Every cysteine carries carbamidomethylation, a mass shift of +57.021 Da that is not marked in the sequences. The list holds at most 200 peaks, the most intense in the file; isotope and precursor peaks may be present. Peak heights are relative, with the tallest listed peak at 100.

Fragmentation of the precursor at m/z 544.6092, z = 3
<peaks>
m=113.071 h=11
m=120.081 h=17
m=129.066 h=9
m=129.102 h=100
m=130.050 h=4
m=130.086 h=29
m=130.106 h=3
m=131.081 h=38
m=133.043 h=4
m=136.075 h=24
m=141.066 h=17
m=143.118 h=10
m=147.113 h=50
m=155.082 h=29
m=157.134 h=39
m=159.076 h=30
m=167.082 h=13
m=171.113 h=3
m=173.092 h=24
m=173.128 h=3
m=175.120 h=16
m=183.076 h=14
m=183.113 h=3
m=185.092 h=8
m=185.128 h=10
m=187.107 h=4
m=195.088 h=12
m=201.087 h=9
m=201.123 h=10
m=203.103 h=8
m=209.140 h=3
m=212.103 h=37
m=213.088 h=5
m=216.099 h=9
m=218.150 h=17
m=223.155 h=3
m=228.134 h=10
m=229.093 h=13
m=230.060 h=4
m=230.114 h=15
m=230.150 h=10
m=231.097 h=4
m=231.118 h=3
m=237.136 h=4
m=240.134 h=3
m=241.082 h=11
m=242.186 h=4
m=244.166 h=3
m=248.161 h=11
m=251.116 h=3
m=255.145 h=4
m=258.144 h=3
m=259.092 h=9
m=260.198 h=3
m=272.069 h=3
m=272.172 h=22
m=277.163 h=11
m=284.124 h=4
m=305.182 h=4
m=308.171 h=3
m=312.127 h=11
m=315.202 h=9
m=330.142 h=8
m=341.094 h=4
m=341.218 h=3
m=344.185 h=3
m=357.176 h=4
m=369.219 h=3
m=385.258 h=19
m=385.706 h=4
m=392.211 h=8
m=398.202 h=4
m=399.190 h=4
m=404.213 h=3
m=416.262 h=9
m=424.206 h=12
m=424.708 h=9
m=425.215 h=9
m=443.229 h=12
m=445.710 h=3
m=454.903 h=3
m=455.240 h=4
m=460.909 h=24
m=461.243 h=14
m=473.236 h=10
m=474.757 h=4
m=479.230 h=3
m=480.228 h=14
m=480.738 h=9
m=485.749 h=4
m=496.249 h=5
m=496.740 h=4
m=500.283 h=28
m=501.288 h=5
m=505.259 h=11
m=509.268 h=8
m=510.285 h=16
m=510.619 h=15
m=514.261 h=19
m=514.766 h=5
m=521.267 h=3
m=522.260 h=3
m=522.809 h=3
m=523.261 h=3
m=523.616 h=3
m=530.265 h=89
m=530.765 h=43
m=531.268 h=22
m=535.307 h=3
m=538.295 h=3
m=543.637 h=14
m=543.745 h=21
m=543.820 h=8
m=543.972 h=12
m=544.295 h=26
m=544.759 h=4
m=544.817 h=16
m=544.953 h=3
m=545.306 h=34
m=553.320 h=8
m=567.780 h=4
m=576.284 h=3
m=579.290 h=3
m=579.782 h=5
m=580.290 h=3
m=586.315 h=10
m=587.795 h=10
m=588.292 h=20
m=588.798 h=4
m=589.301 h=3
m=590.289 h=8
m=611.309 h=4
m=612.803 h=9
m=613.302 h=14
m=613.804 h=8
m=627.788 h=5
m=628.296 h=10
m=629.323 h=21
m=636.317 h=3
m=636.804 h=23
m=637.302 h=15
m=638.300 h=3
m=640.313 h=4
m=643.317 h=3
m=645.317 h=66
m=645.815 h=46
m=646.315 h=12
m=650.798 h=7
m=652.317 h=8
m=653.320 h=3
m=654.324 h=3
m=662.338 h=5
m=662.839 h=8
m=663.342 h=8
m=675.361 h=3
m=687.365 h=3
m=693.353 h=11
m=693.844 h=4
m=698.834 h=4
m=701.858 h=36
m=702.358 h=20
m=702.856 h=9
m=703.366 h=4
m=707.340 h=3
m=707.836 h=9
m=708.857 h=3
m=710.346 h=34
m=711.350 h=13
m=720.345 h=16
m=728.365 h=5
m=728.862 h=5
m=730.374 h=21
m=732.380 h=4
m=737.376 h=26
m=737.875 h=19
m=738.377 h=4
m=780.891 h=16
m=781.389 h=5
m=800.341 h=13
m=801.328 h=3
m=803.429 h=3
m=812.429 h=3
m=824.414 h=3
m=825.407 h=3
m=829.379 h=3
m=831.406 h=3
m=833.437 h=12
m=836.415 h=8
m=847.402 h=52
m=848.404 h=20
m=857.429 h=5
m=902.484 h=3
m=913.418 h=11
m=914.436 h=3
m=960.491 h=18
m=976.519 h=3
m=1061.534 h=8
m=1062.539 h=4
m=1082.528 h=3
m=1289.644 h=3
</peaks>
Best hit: ASAINNTIHGNFSGTK
P(correct): 99%
Other possibilities: none close
Theoretical neutral mass: 1630.8063 Da
Cleavages seen: 13 of 15
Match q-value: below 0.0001
Protein's organism: Nematostella vectensis
Precursor neutral mass: 1630.806 Da
Fragment assignments: 129.102: y1-H2O | 645.317: y12^2+ | 847.402: y8 | 147.113: y1 | 645.815: y12^2+ 13C | 131.081: a2 | 212.103: b3-H2O | 701.858: y13^2+ | 710.346: y7 | 159.076: b2 | 130.086: y1-NH3 | 737.376: y14^2+ | 636.804: y12-NH3^2+ | 588.292: y11^2+ | 848.404: y8 13C | 702.358: y13^2+ 13C | 737.875: y14^2+ 13C | 960.491: y9 | 120.081: imm(F) | 141.066: b2-H2O | 780.891: y15^2+ | 230.114: b3 | 637.302: y12-NH3^2+ 13C | 711.350: y7 13C | 646.315: y12^2+ 13C2 | 424.206: y8^2+ | 248.161: y2 | 230.150: y2-H2O | 424.708: y8^2+ 13C | 702.856: y13^2+ 13C2 | 1061.534: y10 | 330.142: int NNT | 392.211: y4 | 579.782: y11-NH3^2+ | 728.862: y14-NH3^2+ | 728.365: y14-H2O^2+ | 781.389: y15^2+ 13C | 588.798: y11^2+ 13C | 738.377: y14^2+ 13C2 | 1062.539: y10 13C | 305.182: y3 | 589.301: y11^2+ 13C2 | 636.317: y12-H2O^2+ | 130.106: y1-H2O 13C | 522.260: y5-NH3 | 579.290: y11-H2O^2+ | 231.118: b3 13C | 308.171: int IHG | 521.267: y5-H2O

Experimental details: The sample was obtained from Nematostella vectensis. Protein digestion was performed with trypsin. The spectra come from Q Exactive, and fragmentation was by HCD.